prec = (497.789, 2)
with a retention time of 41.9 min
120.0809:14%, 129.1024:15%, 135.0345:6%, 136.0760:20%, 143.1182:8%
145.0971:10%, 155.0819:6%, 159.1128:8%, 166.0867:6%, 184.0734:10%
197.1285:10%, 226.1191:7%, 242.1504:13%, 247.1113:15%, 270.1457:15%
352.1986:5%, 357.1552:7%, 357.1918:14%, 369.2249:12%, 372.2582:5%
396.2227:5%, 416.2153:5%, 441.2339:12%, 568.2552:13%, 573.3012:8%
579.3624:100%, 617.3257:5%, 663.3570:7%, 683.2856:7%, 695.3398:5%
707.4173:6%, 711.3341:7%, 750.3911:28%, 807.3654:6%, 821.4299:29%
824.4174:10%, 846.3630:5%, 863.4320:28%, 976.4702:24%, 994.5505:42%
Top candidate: SLSQPLPPR (90%)
Molecular formula: C44H75N13O13; Theoretical neutral mass: 993.5607 Da; Cleavages seen: 3 of 8; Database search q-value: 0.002
Ions assigned: {"b3-18": 270.1457, "y3-17": 352.1986, "y3": 369.2249, "b4": 416.2153, "y5": 579.3624, "y6": 707.4173}

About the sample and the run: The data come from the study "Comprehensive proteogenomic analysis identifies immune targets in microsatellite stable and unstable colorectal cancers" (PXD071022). The biological source of the sample is Homo sapiens. Protease: none. Instrument = Orbitrap Ascend.